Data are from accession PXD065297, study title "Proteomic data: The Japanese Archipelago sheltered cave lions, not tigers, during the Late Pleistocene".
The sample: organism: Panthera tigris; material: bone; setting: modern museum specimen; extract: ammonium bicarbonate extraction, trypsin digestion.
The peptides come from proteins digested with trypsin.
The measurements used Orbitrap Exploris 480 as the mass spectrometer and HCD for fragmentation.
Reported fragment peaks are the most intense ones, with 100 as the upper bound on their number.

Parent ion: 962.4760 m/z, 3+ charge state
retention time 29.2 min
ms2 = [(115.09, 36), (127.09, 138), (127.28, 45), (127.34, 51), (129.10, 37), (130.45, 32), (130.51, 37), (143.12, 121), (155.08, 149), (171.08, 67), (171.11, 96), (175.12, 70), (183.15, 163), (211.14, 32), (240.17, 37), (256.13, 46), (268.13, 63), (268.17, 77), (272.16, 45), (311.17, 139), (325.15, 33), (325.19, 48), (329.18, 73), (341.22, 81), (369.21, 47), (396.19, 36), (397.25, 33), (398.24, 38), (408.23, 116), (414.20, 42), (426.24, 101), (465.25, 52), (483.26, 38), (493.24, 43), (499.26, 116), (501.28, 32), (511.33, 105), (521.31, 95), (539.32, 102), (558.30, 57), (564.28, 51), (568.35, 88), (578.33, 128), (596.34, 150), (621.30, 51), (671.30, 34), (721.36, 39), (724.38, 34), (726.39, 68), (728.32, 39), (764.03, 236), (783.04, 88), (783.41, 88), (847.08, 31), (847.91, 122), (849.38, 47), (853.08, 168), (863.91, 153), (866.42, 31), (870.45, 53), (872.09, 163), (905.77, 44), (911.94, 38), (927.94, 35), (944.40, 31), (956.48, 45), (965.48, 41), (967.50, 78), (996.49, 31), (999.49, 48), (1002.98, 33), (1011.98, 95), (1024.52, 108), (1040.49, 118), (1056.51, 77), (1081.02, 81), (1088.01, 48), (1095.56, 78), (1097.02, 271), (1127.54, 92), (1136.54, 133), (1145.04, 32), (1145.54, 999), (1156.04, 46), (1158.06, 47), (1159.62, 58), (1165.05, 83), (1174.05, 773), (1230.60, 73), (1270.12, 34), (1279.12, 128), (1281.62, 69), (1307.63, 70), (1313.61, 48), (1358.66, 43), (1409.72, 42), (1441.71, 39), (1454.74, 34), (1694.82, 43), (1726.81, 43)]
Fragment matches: none made
Peptide candidates: unassigned
Measured neutral mass: 2884.406 Da